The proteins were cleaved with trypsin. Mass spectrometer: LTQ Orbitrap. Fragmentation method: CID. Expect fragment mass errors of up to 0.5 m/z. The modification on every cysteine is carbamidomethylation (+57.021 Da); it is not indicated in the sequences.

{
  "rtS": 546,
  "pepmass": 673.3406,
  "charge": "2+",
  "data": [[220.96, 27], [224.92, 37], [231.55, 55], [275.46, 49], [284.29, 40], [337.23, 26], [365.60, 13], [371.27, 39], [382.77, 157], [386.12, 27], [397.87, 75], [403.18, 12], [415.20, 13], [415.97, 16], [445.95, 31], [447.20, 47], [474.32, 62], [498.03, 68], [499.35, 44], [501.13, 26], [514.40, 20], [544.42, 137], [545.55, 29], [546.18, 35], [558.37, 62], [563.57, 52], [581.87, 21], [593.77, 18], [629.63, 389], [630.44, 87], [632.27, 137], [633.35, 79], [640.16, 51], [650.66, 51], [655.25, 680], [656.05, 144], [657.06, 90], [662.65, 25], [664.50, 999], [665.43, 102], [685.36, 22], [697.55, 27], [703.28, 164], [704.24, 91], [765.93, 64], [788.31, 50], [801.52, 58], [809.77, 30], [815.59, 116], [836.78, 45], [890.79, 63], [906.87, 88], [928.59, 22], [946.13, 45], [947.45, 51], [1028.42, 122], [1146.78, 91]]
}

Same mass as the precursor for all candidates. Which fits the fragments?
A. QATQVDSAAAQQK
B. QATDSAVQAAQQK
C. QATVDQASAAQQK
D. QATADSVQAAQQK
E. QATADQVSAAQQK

C, that is, QATVDQASAAQQK. Match counts for b and y ions: 7 for A, 8 for B, 10 for C, 7 for D and 7 for E.

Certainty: 99%
Annotated peaks:
- 284.29: b3-NH3
- 403.18: y3
- 474.32: y4
- 632.27: y6
- 664.50: p-H2O²⁺
- 685.36: y7-H2O
- 703.28: y7
- 704.24: y7 M+1
- 801.52: b8
- 928.59: y9-H2O
- 1028.42: y10-NH3
- 1146.78: y11